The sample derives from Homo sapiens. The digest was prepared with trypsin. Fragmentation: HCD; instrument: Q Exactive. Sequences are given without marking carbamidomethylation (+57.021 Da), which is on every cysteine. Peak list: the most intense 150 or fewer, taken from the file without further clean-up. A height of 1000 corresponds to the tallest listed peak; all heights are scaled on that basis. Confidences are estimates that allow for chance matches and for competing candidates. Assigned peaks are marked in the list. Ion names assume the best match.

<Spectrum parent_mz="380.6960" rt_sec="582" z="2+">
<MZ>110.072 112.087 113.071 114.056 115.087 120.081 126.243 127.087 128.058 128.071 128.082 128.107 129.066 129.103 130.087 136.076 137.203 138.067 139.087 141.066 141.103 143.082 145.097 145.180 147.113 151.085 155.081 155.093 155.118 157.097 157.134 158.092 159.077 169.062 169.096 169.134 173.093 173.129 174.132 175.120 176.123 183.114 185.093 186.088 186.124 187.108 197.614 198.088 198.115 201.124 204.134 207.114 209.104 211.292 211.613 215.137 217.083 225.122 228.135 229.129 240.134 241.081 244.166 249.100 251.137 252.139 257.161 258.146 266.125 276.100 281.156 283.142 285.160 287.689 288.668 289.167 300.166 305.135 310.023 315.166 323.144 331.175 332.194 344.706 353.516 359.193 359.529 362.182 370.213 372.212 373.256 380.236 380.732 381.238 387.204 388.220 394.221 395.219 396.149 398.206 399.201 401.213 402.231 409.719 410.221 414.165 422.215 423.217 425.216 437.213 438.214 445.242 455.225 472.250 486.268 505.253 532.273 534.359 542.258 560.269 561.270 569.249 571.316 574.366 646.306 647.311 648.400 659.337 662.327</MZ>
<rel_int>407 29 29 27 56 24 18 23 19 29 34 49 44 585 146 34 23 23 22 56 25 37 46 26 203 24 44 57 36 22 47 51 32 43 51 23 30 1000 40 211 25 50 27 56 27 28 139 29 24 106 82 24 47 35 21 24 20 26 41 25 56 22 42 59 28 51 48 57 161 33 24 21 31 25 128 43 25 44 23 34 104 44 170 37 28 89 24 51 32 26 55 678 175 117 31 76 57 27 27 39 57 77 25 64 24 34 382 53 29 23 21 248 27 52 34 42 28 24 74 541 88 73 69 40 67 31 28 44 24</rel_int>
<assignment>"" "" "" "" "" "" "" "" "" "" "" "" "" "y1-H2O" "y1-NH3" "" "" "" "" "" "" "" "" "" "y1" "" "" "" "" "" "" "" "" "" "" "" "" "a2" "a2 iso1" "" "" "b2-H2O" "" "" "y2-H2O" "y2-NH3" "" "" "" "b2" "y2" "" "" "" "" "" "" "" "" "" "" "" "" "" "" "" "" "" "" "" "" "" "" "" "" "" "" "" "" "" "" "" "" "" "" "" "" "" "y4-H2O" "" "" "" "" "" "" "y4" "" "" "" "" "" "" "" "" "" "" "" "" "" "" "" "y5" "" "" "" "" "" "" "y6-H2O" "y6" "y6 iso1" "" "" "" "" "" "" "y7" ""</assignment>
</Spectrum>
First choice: TVDGPSGK
ID confidence: 95%
Runners-up: n/a
Modified residues: none
Molecular formula: C31H53N9O13
Calculated mass: 759.3763 Da
Precursor error: +1.5 ppm
Explained intensity: 35%
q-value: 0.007
Protein: Glyceraldehyde-3-phosphate dehydrogenase (GAPDH, P04406)
Position in protein: 187-194
Protein's organism: Homo sapiens
Measured neutral mass: 759.377 Da
Residues whose order the peaks leave open: P5-S6